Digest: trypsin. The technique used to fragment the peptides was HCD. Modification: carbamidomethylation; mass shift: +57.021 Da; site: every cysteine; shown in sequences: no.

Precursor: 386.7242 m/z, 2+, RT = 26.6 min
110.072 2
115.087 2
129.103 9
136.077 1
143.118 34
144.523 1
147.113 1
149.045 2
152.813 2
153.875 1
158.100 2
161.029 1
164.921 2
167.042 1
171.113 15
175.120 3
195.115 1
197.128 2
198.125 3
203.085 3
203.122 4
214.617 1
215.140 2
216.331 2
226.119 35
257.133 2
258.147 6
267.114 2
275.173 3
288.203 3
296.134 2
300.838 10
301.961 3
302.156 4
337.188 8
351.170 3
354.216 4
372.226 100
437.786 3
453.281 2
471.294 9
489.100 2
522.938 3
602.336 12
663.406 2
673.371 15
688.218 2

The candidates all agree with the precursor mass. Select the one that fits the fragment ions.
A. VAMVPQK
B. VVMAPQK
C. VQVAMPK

Answer: A (VAMVPQK).

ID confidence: 99%
Peaks accounted for:
mz,ion
147.113,y(1)
275.173,y(2)
372.226,y(3)
471.294,y(4)
602.336,y(5)
673.371,y(6)
337.188,y(6)^2
171.113,b(2)
302.156,b(3)
129.103,y(1)-H2O
258.147,y(2)-NH3
354.216,y(3)-H2O
453.281,y(4)-H2O
143.118,a(2)
197.128,int(VP)
198.125,int(PQ-CO)
203.085,int(AM)
226.119,int(PQ)